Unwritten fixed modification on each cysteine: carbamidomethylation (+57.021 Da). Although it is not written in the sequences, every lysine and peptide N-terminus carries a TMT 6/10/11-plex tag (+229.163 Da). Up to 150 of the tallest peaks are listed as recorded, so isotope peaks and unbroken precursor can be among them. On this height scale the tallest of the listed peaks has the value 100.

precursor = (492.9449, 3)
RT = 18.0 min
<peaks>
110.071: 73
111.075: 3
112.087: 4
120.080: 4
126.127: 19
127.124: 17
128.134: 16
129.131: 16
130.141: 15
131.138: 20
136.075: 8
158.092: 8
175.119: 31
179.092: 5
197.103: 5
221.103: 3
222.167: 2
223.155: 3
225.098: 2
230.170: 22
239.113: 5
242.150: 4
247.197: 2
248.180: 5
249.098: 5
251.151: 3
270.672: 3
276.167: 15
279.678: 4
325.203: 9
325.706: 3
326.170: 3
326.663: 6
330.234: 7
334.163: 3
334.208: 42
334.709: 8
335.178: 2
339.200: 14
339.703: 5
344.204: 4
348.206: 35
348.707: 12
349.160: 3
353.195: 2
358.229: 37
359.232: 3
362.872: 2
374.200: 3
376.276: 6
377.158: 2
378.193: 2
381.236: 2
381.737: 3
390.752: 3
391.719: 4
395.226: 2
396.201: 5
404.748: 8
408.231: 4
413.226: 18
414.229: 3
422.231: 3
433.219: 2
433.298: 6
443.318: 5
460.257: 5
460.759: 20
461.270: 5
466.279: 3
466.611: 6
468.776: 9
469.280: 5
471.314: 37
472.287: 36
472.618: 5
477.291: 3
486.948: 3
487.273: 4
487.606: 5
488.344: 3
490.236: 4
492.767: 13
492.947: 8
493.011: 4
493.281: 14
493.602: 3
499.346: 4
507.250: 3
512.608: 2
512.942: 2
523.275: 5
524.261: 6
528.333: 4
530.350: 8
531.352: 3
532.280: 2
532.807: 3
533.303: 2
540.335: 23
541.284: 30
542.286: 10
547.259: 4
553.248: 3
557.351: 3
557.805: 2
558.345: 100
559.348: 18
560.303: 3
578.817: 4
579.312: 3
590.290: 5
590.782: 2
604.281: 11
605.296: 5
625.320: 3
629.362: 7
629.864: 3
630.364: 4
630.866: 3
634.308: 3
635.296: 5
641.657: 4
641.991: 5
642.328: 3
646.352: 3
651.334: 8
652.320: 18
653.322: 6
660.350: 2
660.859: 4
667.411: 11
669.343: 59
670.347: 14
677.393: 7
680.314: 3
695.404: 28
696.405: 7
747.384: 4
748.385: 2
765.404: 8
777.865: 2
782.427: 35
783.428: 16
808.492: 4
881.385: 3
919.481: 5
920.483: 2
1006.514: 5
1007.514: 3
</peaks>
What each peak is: 110.071 (imm H), 111.075 (imm H iso1), 112.087 (imm R-NH3), 126.127 (tag reporter), 127.124 (tag reporter), 128.134 (tag reporter), 129.131 (tag reporter), 130.141 (tag reporter), 131.138 (tag reporter), 158.092 (y(1)-NH3), 175.119 (y(1)), 197.103 (int SH-CO), 221.103 (int HT-H2O), 223.155 (int HL-CO), 225.098 (int SH), 230.170 (whole tag), 239.113 (int HT), 242.150 (int LQ), 251.151 (int HL), 276.167 (y(2)), 326.170 (y(5)-H2O++), 326.663 (y(5)-NH3++), 330.234 (a(1)), 335.178 (y(5)++), 339.200 (b(4)-H2O++), 339.703 (b(4)-H2O++ iso1), 348.206 (b(4)++), 348.707 (b(4)++ iso1), 358.229 (b(1)), 359.232 (b(1) iso1), 391.719 (y(6)++), 396.201 (y(3)-NH3), 404.748 (b(5)++), 413.226 (y(3)), 414.229 (y(3) iso1), 443.318 (a(2)), 468.776 (b(6)++), 469.280 (b(6)++ iso1), 471.314 (b(2)), 486.948 (prec-H2O+++), 487.273 (prec-NH3+++), 487.606 (prec-NH3+++ iso1), 492.947 (prec+++), 493.281 (prec+++ iso1), 523.275 (y(4)-H2O), 524.261 (y(4)-NH3), 530.350 (a(3)), 531.352 (a(3) iso1), 532.807 (b(7)++), 540.335 (b(3)-H2O), 541.284 (y(4)), 542.286 (y(4) iso1), 558.345 (b(3)), 559.348 (b(3) iso1), 560.303 (y(9)++), 651.334 (y(5)-H2O), 652.320 (y(5)-NH3), 653.322 (y(5)-NH3 iso1), 667.411 (a(4)), 669.343 (y(5)), 670.347 (y(5) iso1), 677.393 (b(4)-H2O), 695.404 (b(4)), 696.405 (b(4) iso1), 765.404 (y(6)-NH3), 782.427 (y(6)), 783.428 (y(6) iso1), 808.492 (b(5)), 919.481 (y(7)), 920.483 (y(7) iso1), 1006.514 (y(8)), 1007.514 (y(8) iso1)
Call: QLSHLQQHTR
Certainty: high, 99%
Modifications: only the fixed ones
Elemental formula: C60[13C]4H106N21[15N]O18
Precursor mass error: -2.1 ppm
Share of listed intensity explained: 72%
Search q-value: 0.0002
Measured neutral mass: 1475.813 Da

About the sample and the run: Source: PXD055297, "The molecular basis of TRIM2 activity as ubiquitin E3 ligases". Organisms in this study: Homo sapiens and Mus musculus. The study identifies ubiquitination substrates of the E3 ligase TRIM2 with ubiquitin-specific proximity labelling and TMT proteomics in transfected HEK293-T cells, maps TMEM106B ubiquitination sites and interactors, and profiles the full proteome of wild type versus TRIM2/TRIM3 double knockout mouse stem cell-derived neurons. Sample conditions: method: TMT isobaric labelling, high pH reversed-phase fractionation, nanoLC-MS/MS DDA; fraction: fraction 10. The proteins underwent trypsin digestion. Fragmentation | HCD.